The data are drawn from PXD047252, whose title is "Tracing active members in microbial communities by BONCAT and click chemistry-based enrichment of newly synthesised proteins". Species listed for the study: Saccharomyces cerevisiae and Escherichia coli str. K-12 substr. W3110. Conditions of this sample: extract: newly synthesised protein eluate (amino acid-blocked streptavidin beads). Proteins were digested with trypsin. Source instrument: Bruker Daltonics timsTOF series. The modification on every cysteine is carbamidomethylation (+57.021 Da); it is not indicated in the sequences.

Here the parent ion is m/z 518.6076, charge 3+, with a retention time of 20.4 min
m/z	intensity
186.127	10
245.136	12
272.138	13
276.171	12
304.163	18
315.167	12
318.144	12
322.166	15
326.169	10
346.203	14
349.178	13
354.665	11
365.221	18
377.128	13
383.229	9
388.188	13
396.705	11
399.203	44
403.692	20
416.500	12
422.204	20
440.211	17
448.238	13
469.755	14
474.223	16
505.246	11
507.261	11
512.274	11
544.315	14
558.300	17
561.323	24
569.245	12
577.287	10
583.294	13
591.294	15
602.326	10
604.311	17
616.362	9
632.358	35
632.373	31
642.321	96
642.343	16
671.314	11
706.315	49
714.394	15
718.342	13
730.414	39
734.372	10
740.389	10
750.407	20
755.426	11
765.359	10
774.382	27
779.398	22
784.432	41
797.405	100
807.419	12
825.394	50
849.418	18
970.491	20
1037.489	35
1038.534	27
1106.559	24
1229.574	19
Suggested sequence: FADRTPHPALTEAK
Match confidence: probable, 85%
Not ruled out: none close
Modified residues: none
Molecular formula: C69H108N20O21
Protein: Beta-galactosidase (lacZ, Q8X685)
Species: Escherichia coli
Observed mass: 1552.801 Da
Peptide ends: one end was not made by the enzyme
Order not shown by the fragments: F1-H7, E12-K14
Peaks accounted for:
186.127	10	?
245.136	12	?
272.138	13	?
276.171	12	?
304.163	18	?
315.167	12	?
318.144	12	?
322.166	15	?
326.169	10	?
346.203	14	?
349.178	13	?
354.665	11	?
365.221	18	?
377.128	13	?
383.229	9	?
388.188	13	?
396.705	11	?
399.203	44	?
403.692	20	?
416.500	12	?
422.204	20	?
440.211	17	?
448.238	13	y4
469.755	14	?
474.223	16	?
505.246	11	?
507.261	11	?
512.274	11	?
544.315	14	?
558.300	17	?
561.323	24	y5
569.245	12	?
577.287	10	?
583.294	13	?
591.294	15	?
602.326	10	y11-NH3^2
604.311	17	b11^2
616.362	9	?
632.358	35	y6
632.373	31	?
642.321	96	?
642.343	16	?
671.314	11	b6-NH3
706.315	49	?
714.394	15	?
718.342	13	?
730.414	39	?
734.372	10	?
740.389	10	?
750.407	20	?
755.426	11	?
765.359	10	?
774.382	27	?
779.398	22	?
784.432	41	?
797.405	100	a7
807.419	12	?
825.394	50	b7
849.418	18	?
970.491	20	?
1037.489	35	?
1038.534	27	?
1106.559	24	b10
1229.574	19	?